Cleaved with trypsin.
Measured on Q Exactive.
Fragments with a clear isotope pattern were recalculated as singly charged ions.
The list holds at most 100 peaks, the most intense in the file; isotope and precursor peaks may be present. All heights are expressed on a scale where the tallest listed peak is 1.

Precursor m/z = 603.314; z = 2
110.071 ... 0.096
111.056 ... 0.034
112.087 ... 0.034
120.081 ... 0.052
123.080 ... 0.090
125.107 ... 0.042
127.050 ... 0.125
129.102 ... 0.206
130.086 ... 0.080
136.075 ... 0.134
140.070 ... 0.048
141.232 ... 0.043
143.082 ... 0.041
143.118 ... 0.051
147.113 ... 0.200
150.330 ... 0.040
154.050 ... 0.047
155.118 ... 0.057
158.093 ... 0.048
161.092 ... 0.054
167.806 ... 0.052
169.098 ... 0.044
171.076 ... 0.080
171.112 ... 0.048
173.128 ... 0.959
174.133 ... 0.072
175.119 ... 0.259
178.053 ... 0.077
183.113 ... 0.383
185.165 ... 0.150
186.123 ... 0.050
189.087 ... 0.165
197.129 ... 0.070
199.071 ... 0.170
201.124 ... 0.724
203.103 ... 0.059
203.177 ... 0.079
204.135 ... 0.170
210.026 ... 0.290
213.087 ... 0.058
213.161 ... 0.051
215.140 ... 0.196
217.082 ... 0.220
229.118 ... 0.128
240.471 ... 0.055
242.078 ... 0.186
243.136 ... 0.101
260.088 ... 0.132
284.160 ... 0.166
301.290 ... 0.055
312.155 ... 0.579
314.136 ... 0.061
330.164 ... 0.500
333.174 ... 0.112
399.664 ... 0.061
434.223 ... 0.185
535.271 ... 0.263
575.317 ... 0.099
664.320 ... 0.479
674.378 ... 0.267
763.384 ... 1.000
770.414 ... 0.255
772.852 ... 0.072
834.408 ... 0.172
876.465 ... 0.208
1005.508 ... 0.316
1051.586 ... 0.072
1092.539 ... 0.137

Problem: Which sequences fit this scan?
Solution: LSEIVETTQ[Deamidated]GK
ID confidence: firm
Could also be: none in contention

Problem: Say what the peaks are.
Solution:
129.102,y1-H2O
130.086,y1-NH3
147.113,y1
173.128,a2
174.133,a2 M+1
183.113,b2-H2O
185.165,internal-IV-CO
186.123,y2-H2O
189.087,internal-SE-CO
199.071,internal-SE-H2O
201.124,b2
203.103,internal-TT
204.135,y2
213.161,internal-IV
217.082,internal-SE
229.118,internal-VE
312.155,b3-H2O
330.164,b3
333.174,y3
434.223,y4
535.271,y5
664.320,y6
763.384,y7
876.465,y8
1005.508,y9
1092.539,y10